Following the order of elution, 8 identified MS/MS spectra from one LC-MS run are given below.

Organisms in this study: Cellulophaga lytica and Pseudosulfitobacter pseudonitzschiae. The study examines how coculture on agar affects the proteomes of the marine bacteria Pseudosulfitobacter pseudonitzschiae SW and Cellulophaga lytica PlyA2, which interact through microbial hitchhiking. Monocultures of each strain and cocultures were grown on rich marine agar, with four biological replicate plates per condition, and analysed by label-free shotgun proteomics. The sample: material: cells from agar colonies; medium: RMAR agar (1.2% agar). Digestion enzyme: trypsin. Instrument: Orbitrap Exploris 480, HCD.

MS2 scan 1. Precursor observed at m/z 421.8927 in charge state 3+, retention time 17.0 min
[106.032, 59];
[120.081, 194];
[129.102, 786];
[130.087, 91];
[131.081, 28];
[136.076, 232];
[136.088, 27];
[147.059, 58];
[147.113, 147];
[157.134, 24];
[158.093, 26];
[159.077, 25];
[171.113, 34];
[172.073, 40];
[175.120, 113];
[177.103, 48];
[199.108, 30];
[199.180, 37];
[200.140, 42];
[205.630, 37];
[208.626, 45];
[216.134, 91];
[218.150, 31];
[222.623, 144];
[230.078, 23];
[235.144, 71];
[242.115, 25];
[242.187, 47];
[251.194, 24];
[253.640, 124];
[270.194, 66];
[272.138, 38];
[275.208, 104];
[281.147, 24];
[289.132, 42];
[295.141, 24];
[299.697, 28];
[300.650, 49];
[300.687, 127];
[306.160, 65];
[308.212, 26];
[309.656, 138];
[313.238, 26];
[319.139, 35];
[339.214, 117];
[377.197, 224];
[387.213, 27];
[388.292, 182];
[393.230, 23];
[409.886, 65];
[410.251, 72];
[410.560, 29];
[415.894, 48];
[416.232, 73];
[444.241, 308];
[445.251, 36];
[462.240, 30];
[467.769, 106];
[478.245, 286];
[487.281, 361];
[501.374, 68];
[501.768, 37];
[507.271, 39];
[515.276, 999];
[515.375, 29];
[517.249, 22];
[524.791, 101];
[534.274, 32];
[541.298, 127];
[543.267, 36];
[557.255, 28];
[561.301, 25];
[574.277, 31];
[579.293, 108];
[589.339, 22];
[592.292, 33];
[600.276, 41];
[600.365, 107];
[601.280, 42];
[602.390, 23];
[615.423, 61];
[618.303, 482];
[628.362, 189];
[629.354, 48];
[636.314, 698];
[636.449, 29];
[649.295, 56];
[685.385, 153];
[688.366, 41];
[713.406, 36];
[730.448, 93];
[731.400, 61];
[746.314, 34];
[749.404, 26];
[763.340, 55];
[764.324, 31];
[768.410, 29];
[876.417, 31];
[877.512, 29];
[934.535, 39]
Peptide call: RIC[+71.0371]AIGTTAMR 90%
Peak identities: 131.081: internal GT-CO, 158.093: y1-NH3, 159.077: internal GT, 171.113: internal IG, 175.120: y1, 222.623: b3++, 270.194: b2, 281.147: y5-H2O++, 289.132: y2-NH3, 306.160: y2, 309.656: y6-H2O++, 377.197: y3, 415.894: precursor-H2O+++, 416.232: precursor-H2O+++ iso1, 444.241: b3, 478.245: y4, 487.281: a4, 515.276: b4, 579.293: y5, 600.365: a5, 618.303: y6-H2O, 628.362: b5, 636.314: y6, 685.385: b6, 749.404: y7
Probably co-isolated: SKNGFDNLIKK [z=3] - 147.113: y1, 216.134: b2, 275.208: y2, 388.292: y3, 501.374: y4, 615.423: y5, 649.295: b6, 730.448: y6, 763.340: b7, 876.417: b8, 877.512: y7, 934.535: y8

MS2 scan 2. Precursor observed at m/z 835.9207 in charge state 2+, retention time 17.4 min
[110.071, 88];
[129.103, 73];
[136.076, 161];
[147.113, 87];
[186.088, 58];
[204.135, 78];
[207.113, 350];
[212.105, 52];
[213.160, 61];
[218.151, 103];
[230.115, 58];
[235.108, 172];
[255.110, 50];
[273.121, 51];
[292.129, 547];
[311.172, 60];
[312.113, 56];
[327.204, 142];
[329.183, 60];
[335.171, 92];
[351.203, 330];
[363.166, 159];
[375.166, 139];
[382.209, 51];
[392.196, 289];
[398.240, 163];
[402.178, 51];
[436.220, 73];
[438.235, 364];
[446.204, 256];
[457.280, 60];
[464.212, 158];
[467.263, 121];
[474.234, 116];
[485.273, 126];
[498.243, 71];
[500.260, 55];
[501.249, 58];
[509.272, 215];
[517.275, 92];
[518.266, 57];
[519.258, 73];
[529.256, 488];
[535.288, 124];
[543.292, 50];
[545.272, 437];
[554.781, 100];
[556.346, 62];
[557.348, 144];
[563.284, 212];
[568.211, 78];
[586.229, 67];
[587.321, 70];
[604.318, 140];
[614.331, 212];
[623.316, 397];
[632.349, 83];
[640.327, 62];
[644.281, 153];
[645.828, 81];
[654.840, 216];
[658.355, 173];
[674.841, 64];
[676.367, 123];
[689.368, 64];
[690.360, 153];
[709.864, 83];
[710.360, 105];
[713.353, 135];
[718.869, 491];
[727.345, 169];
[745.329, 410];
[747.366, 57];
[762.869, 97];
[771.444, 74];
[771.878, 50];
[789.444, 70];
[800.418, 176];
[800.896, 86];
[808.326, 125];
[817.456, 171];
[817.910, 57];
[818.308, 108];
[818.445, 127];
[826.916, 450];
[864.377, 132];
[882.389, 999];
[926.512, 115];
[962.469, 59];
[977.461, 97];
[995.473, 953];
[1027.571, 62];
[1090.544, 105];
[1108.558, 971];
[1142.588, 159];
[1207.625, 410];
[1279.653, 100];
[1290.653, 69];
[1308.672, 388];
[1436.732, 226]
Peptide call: AYGATVILHTDHC[+71.0371]AK 90%
Peak identities: 110.071: H immonium, 129.103: y1-H2O, 136.076: Y immonium, 147.113: y1, 207.113: a2, 212.105: internal GAT-H2O, 213.160: internal VI, 218.151: y2, 230.115: internal GAT, 235.108: b2, 292.129: b3, 312.113: internal HC[+71.0371], 329.183: internal GATV, 335.171: a4, 363.166: b4, 375.166: y3-NH3, 392.196: y3, 436.220: a5, 446.204: b5-H2O, 464.212: b5, 498.243: y8++, 529.256: y4, 535.288: a6, 545.272: b6-H2O, 554.781: y9++, 563.284: b6, 604.318: y10++, 640.327: b12++, 644.281: y5, 645.828: y11-H2O++, 654.840: y11++, 658.355: b7-H2O, 676.367: b7, 690.360: y12++, 709.864: y13-H2O++, 710.360: y13-NH3++, 718.869: y13++, 727.345: b13++, 745.329: y6, 762.869: b14++, 771.444: b8-H2O, 789.444: b8, 826.916: precursor-H2O++, 864.377: y7-H2O, 882.389: y7, 926.512: b9, 977.461: y8-H2O, 995.473: y8, 1090.544: y9-H2O, 1108.558: y9, 1142.588: b11, 1207.625: y10, 1279.653: b12, 1290.653: y11-H2O, 1308.672: y11, 1436.732: y13

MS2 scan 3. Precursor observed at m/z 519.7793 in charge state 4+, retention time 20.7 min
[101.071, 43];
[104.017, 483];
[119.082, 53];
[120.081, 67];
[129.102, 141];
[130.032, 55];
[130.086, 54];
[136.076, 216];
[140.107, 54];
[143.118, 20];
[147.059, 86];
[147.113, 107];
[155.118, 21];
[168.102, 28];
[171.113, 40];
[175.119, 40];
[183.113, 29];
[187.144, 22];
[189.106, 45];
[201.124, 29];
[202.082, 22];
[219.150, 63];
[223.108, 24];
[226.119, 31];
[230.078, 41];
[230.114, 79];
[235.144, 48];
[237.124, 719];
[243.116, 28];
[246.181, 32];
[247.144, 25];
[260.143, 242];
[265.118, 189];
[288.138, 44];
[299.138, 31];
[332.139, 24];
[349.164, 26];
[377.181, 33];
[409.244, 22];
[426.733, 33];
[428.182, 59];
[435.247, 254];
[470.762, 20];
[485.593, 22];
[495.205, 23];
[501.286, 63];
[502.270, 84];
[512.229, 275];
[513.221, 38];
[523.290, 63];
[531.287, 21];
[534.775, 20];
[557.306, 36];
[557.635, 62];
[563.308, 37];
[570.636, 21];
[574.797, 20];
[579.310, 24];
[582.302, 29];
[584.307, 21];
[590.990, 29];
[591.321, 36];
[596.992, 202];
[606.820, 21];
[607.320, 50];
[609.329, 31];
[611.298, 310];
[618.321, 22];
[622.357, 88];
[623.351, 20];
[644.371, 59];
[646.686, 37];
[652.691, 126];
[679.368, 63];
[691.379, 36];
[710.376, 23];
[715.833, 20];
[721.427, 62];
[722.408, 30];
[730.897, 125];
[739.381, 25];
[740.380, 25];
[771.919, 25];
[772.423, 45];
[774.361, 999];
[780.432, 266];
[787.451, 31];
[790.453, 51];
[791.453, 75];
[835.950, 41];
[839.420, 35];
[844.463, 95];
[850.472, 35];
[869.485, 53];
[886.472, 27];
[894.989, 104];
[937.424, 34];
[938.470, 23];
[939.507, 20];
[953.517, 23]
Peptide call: C[+71.0371]LTQVNRPDKEVVNYVK 90%
Peak identities: 101.071: Q immonium, 129.102: y1-H2O, 130.086: y1-NH3, 136.076: Y immonium, 147.059: a1, 147.113: y1, 246.181: y2, 260.143: a2, 288.138: b2, 377.181: internal VNY, 409.244: y3, 485.593: b12+++, 523.290: y4, 563.308: y14+++, 596.992: y15+++, 622.357: y5, 721.427: y6, 730.897: y12++, 771.919: y13-NH3++, 772.423: y13-NH3++ iso1, 780.432: y13++, 835.950: y14-NH3++, 844.463: y14++, 850.472: y7, 894.989: y15++

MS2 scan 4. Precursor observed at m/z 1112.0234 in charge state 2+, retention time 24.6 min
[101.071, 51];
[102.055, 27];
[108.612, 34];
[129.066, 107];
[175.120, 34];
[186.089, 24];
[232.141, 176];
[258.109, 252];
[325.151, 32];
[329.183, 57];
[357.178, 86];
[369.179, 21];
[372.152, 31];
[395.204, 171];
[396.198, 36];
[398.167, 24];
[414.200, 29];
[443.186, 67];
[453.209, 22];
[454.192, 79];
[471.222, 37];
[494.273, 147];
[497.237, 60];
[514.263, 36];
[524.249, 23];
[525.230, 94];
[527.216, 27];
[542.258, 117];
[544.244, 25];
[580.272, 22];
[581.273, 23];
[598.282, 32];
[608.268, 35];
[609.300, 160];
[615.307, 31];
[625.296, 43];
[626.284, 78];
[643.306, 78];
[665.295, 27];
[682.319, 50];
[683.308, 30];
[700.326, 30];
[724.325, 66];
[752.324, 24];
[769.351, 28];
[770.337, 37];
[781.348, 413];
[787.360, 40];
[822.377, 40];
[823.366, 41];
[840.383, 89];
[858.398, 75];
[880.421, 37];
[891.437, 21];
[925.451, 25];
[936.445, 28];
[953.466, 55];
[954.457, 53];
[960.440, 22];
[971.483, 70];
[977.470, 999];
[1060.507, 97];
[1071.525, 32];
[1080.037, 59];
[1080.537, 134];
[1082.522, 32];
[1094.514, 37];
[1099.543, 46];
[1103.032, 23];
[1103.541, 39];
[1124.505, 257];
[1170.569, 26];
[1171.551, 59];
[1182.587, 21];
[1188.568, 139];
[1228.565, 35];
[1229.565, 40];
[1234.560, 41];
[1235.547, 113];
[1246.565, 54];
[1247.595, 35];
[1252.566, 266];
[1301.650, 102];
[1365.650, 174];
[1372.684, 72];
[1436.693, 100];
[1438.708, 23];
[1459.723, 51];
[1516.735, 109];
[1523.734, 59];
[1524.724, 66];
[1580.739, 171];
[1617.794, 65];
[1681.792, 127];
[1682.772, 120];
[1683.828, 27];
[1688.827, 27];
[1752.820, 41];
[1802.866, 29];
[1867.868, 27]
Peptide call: GAEVNATGSAIQM[Oxidation]PVGDDVYGR 99%
Chemical formula: C92H147N27O35S
Theoretical neutral mass: 2222.0274 Da
Peak identities: 101.071: a2, 102.055: E immonium, 129.066: b2, 175.120: y1, 186.089: internal NA, 232.141: y2, 258.109: b3, 329.183: a4, 357.178: b4, 369.179: internal PVGD, 395.204: y3, 414.200: internal AEVN, 453.209: b5-H2O, 454.192: b5-NH3, 471.222: b5, 494.273: y4, 514.263: a6, 524.249: b6-H2O, 525.230: b6-NH3, 542.258: b6, 609.300: y5, 615.307: a7, 625.296: b7-H2O, 626.284: b7-NH3, 643.306: b7, 682.319: b8-H2O, 700.326: b8, 724.325: y6, 769.351: b9-H2O, 770.337: b9-NH3, 781.348: y7, 787.360: b9, 840.383: b10-H2O, 858.398: b10, 880.421: y8, 953.466: b11-H2O, 954.457: b11-NH3, 960.440: y9-NH3, 971.483: b11, 977.470: y9, 1060.507: y10-CH4SO, 1082.522: b12-NH3, 1099.543: b12, 1124.505: y10, 1188.568: y11-CH4SO, 1228.565: b13-H2O, 1229.565: b13-H2O iso1, 1234.560: y11-H2O, 1235.547: y11-NH3, 1246.565: b13, 1252.566: y11, 1301.650: y12-CH4SO, 1365.650: y12, 1372.684: y13-CH4SO, 1436.693: y13, 1459.723: y14-CH4SO, 1516.735: y15-CH4SO, 1580.739: y15, 1617.794: y16-CH4SO, 1681.792: y16, 1688.827: y17-CH4SO, 1752.820: y17, 1802.866: y18-CH4SO

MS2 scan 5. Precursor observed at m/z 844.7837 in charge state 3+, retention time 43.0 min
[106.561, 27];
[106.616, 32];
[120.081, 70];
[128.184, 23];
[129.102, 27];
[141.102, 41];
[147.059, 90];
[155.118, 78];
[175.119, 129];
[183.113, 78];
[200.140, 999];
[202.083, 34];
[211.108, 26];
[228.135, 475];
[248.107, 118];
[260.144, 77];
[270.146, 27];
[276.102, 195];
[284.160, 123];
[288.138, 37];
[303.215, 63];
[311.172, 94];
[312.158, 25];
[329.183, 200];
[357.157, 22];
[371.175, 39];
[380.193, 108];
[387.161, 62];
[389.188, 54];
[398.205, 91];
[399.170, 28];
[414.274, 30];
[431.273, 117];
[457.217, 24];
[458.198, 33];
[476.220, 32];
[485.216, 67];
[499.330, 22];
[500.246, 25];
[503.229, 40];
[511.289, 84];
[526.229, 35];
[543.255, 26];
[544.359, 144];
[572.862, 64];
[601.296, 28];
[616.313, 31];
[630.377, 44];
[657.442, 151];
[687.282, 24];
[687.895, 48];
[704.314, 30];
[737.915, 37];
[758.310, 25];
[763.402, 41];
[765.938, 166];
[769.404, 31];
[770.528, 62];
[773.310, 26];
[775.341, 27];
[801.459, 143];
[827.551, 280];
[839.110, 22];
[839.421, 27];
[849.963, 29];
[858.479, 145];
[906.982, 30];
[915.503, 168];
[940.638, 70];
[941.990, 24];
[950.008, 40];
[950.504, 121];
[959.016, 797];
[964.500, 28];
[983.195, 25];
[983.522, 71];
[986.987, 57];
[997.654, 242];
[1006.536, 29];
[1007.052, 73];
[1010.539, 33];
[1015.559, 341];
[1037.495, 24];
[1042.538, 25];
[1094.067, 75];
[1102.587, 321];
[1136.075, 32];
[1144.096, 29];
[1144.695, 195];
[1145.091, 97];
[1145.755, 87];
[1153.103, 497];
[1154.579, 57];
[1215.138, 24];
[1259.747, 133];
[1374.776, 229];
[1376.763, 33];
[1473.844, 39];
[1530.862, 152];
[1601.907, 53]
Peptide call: NITC[+71.0371]ISNNAGVDDFGLGLLLQKR 90%
Peak identities: 120.081: F immonium, 175.119: y1, 200.140: a2, 202.083: internal SN, 211.108: b2-NH3, 228.135: b2, 248.107: internal TC[+71.0371]-CO, 260.144: internal C[+71.0371]I-CO, 276.102: internal TC[+71.0371], 288.138: internal C[+71.0371]I, 303.215: y2, 311.172: b3-H2O, 312.158: b3-NH3, 329.183: b3, 371.175: internal ITC[+71.0371]-H2O, 387.161: internal SNNA, 389.188: internal ITC[+71.0371], 414.274: y7++, 431.273: y3, 476.220: internal TC[+71.0371]IS, 485.216: b4-H2O, 499.330: y9++, 503.229: b4, 544.359: y4, 572.862: y10++, 616.313: b5, 630.377: y11++, 657.442: y5, 687.895: y12++, 765.938: y14++, 770.528: y6, 801.459: y15++, 827.551: y7, 839.110: precursor-NH3+++, 849.963: y16-NH3++, 858.479: y16++, 906.982: y17-NH3++, 915.503: y17++, 940.638: y8, 950.008: y18-H2O++, 950.504: y18-NH3++, 959.016: y18++, 997.654: y9, 1007.052: y19-NH3++, 1015.559: y19++, 1094.067: y20-NH3++, 1102.587: y20++, 1144.096: y21-H2O++, 1153.103: y21++, 1259.747: y11, 1374.776: y12, 1473.844: y13, 1530.862: y14, 1601.907: y15

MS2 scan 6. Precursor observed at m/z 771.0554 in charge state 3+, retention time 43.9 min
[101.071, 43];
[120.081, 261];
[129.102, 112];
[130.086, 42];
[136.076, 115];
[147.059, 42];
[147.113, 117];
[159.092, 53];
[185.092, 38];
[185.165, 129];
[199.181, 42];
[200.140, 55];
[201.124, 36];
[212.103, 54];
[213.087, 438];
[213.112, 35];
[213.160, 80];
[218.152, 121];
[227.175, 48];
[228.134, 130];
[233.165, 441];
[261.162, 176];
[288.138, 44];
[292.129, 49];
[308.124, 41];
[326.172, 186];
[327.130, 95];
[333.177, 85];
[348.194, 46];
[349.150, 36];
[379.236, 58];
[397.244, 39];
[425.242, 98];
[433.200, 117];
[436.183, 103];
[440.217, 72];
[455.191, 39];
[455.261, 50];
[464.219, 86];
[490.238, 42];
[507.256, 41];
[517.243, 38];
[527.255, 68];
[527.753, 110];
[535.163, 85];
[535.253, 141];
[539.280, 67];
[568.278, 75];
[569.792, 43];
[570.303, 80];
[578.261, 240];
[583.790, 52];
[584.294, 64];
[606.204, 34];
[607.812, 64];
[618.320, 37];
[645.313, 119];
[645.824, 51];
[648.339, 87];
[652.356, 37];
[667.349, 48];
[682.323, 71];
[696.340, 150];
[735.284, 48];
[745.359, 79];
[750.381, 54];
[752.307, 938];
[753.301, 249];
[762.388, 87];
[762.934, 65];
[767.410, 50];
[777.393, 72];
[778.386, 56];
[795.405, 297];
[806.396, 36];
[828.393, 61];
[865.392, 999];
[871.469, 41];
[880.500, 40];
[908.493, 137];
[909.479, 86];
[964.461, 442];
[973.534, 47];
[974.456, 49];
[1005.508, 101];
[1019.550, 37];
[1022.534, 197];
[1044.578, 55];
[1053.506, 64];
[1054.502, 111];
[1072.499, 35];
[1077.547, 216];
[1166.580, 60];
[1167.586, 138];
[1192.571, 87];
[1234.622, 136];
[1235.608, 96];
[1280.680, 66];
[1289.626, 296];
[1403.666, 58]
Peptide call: FISGYQVLNPDLVIC[+71.0371]NMDAK 90%
Peak identities: 101.071: Q immonium, 120.081: F immonium, 129.102: y1-H2O, 130.086: y1-NH3, 136.076: Y immonium, 147.113: y1, 185.092: internal PD-CO, 185.165: internal VL-CO, 200.140: y2-H2O, 201.124: y2-NH3, 212.103: internal NP, 213.087: internal PD, 213.160: internal VL, 218.152: y2, 228.134: internal QV, 233.165: a2, 261.162: b2, 288.138: internal IC[+71.0371], 292.129: internal YQ, 308.124: internal SGY, 326.172: internal PDL, 327.130: internal NPD, 333.177: y3, 348.194: b3, 349.150: internal GYQ, 425.242: internal PDLV, 433.200: y7++, 436.183: internal SGYQ, 440.217: internal LNPD, 455.261: internal QVLN, 464.219: y4, 535.163: internal C[+71.0371]NMD, 539.280: y9++, 568.278: b5, 578.261: y5, 645.313: y11++, 696.340: b6, 735.284: y6-NH3, 752.307: y6, 767.410: a7, 777.393: b7-H2O, 778.386: b7-NH3, 795.405: b7, 865.392: y7, 880.500: a8, 908.493: b8, 964.461: y8, 1005.508: b9-NH3, 1022.534: b9, 1077.547: y9, 1192.571: y10, 1234.622: b11, 1289.626: y11, 1403.666: y12

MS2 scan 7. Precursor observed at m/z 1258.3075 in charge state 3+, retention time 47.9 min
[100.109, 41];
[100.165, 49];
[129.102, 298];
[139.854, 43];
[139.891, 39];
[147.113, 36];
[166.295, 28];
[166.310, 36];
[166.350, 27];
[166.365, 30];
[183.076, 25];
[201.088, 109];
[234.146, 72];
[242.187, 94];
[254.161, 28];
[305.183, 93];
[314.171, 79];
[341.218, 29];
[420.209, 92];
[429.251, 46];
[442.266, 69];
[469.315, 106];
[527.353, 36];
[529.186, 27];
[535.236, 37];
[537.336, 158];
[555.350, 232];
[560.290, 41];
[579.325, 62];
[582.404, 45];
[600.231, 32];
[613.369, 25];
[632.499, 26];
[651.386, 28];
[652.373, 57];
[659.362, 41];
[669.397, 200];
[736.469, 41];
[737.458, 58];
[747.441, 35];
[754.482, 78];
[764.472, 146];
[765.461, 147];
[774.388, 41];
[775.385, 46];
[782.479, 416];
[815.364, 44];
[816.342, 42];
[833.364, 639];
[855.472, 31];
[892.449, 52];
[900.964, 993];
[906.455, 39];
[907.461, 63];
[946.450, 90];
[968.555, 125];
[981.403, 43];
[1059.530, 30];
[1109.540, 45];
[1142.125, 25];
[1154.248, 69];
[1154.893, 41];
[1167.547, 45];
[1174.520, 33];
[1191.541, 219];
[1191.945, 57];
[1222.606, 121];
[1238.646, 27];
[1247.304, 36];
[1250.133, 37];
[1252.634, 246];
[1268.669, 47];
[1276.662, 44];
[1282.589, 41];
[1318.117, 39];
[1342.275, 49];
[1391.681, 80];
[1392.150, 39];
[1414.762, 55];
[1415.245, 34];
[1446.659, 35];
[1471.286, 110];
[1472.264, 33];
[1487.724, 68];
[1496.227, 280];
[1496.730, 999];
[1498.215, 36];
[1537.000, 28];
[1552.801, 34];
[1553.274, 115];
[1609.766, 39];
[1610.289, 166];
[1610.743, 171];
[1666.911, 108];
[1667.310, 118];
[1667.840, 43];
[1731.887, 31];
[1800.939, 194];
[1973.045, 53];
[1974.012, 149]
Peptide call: EALKLNIPIFAMVDTNSDPRPIDYIIPSNDDASK 99%
Chemical formula: C167H266N42O55S
Theoretical neutral mass: 3771.9029 Da
Peak identities: 129.102: y1-H2O, 147.113: y1, 183.076: b2-H2O, 201.088: b2, 234.146: y2, 242.187: internal LK, 254.161: internal PR, 305.183: y3, 314.171: b3, 341.218: internal LNI, 420.209: y4, 429.251: internal PIFA, 442.266: b4, 469.315: internal LKLN, 527.353: a5, 535.236: y5, 537.336: b5-H2O, 555.350: b5, 560.290: internal PIFAM, 579.325: internal PRPID, 600.231: internal PSNDDA, 651.386: b6-H2O, 652.373: b6-NH3, 659.362: internal PIFAMV, 669.397: b6, 754.482: a7, 764.472: b7-H2O, 765.461: b7-NH3, 774.388: y14++, 782.479: b7, 815.364: y8-H2O, 816.342: y8-NH3, 833.364: y8, 892.449: y16-NH3++, 900.964: y16++, 946.450: y9, 1059.530: y10, 1109.540: y20++, 1222.606: y11, 1252.634: precursor-NH3+++, 1487.724: y27-NH3++, 1496.227: y27++, 1800.939: y16

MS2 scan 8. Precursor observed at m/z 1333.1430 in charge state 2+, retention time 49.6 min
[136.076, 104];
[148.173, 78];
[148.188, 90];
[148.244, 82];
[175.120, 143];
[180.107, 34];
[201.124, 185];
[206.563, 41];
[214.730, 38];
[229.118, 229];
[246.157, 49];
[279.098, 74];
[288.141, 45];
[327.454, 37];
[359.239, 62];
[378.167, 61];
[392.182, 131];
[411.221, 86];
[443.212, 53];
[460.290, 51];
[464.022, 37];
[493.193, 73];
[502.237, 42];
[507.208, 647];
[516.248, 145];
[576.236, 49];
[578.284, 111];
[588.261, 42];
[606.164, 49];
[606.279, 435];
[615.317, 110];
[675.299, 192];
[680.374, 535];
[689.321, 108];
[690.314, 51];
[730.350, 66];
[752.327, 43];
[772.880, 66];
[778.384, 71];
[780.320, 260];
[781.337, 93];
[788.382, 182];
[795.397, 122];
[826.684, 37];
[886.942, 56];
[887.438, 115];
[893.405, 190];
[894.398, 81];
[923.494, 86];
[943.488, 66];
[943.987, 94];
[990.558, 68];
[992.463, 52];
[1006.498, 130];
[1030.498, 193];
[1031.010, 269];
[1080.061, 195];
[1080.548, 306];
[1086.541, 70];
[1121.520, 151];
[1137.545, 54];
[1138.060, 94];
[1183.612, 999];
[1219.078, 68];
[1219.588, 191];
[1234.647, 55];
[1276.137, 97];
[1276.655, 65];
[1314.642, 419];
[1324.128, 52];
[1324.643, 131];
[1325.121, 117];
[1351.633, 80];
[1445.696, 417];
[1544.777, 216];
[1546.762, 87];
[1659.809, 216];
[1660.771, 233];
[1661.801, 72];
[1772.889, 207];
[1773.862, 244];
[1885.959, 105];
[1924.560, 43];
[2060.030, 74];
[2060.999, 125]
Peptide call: DIYDVC[+71.0371]ILDVMMPYKDGYTLAR 90%
Peak identities: 136.076: Y immonium, 175.120: y1, 201.124: a2, 229.118: b2, 246.157: y2, 279.098: internal YD, 288.141: internal C[+71.0371]I, 359.239: y3, 378.167: internal YDV, 392.182: b3, 460.290: y4, 502.237: internal DVC[+71.0371]I, 507.208: b4, 516.248: internal C[+71.0371]ILD, 578.284: a5, 588.261: b5-H2O, 606.279: b5, 680.374: y6, 752.327: a6, 772.880: y13++, 778.384: y7-NH3, 780.320: b6, 795.397: y7, 886.942: y15++, 887.438: y15++ iso1, 893.405: b7, 923.494: y8, 943.488: y16++, 943.987: y16++ iso1, 1006.498: b8, 1030.498: y17++, 1086.541: y9, 1121.520: b9, 1137.545: y19++, 1183.612: y10, 1219.078: y20++, 1219.588: y20++ iso1, 1314.642: y11, 1324.128: precursor-H2O++, 1324.643: precursor-NH3++, 1351.633: b11, 1445.696: y12, 1544.777: y13, 1659.809: y14, 1772.889: y15, 1885.959: y16, 2060.030: y17